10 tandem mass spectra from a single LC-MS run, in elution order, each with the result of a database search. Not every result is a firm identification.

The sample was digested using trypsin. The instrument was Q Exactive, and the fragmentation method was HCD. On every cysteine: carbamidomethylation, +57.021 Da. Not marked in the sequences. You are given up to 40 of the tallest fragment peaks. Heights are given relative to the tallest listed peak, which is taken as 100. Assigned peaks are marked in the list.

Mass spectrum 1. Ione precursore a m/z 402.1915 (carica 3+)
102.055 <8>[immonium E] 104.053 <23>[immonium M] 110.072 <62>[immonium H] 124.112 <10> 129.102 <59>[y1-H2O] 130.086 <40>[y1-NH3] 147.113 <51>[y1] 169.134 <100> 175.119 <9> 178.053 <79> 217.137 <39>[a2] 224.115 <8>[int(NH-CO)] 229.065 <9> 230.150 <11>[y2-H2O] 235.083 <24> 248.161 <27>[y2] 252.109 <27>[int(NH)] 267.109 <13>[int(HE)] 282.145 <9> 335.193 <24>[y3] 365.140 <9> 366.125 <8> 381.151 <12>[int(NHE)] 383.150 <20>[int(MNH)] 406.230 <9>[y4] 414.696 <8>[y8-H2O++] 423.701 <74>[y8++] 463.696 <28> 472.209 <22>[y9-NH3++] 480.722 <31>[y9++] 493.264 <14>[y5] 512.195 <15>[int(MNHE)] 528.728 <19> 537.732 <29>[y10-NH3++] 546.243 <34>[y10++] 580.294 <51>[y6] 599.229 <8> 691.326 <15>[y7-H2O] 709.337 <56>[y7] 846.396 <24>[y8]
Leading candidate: LMNHESSASTK
Confidence: 0.99
Molecular formula: C48H81N15O19S

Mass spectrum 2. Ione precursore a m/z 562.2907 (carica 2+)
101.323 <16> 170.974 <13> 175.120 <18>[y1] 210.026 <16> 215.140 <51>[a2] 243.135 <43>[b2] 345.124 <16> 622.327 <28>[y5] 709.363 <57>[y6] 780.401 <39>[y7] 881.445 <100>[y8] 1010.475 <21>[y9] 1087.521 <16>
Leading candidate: IETASGNLYR
Confidence: 0.99
Molecular formula: C48H78N14O17

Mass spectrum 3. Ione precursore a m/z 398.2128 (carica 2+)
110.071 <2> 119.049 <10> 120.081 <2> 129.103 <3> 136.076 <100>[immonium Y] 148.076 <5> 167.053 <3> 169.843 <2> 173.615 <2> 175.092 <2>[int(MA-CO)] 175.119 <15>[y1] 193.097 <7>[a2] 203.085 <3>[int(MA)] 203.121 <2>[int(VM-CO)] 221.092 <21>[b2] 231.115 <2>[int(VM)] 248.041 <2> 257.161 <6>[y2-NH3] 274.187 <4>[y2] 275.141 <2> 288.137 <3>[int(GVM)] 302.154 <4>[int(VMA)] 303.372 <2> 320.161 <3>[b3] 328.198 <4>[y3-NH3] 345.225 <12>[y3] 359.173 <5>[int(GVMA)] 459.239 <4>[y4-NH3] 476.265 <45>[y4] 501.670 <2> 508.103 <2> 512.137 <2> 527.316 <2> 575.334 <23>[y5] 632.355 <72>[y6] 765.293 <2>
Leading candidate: YGVMAVR
Confidence: 0.99
Molecular formula: C35H58N10O9S

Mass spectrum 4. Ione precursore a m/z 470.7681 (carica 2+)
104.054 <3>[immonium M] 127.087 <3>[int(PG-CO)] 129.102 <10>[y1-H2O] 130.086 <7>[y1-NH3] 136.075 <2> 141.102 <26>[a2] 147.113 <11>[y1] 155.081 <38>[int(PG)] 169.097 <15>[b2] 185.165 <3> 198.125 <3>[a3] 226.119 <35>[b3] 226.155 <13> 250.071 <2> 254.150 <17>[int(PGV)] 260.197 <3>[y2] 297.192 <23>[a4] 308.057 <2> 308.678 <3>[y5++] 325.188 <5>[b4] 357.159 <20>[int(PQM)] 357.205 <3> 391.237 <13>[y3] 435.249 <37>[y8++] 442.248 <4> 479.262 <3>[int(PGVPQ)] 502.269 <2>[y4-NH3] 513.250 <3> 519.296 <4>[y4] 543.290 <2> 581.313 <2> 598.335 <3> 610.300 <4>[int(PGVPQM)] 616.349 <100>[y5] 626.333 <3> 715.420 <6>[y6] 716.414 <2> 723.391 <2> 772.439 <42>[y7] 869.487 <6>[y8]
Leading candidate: APGVPQMLK
Confidence: 0.99
Molecular formula: C42H73N11O11S

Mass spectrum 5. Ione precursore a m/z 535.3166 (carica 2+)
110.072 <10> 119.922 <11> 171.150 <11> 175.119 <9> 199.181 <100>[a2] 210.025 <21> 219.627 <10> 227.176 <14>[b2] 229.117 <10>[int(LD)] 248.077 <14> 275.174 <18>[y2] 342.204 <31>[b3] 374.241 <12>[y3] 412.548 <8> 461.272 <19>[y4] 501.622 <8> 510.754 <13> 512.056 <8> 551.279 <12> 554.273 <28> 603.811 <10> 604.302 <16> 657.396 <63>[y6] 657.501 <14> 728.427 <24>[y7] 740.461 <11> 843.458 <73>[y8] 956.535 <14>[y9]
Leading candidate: LLDAPVSVQK
Confidence: 0.99
Molecular formula: C48H84N12O15

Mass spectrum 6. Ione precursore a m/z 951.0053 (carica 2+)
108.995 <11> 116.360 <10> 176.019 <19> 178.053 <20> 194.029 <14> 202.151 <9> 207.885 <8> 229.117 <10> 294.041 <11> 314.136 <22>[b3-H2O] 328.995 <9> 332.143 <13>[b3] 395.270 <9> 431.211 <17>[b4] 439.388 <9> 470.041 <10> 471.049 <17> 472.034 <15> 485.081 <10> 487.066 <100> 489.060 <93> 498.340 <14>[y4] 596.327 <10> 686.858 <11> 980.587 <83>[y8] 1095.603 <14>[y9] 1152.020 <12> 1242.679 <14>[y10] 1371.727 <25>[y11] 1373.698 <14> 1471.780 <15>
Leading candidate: TTEVVEFDPQKEPLLR
Confidence: 0.90
Molecular formula: C85H137N21O28

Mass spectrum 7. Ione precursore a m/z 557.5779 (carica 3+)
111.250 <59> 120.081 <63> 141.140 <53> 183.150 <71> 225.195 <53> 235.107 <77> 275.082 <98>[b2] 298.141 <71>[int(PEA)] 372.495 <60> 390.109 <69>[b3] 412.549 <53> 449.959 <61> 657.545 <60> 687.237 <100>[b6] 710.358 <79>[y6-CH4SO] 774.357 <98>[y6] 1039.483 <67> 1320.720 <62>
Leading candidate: NCDPEAPLMM(ox)YVSK
Confidence: 0.55
Alternatives: NCDPEAPLM(ox)MYVSK (0.35)
Too few site-determining ions to place the modification firmly.

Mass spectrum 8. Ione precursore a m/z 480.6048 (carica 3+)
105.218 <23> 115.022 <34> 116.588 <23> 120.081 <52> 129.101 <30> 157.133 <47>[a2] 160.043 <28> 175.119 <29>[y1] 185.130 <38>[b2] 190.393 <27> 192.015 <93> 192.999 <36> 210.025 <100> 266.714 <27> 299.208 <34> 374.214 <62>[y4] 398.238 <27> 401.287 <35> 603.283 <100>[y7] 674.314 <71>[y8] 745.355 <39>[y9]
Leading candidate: ALLGGVLAAAGGDAGAR
Confidence: 0.90
Molecular formula: C61H106N20O20

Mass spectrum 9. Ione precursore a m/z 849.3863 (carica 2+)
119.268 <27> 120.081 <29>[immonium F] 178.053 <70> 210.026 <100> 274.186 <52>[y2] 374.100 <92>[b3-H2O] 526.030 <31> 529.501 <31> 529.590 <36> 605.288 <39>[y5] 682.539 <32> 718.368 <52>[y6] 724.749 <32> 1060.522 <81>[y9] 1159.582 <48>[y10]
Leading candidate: EM(ox)DFVDNLITDDVR
Confidence: 0.90
Molecular formula: C71H112N18O28S

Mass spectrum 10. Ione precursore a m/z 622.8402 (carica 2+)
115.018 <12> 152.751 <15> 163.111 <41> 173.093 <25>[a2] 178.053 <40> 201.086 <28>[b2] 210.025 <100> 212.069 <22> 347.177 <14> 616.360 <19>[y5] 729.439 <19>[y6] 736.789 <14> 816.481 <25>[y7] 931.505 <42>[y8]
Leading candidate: EALDSLENLLK
Confidence: 0.99
Molecular formula: C54H93N13O20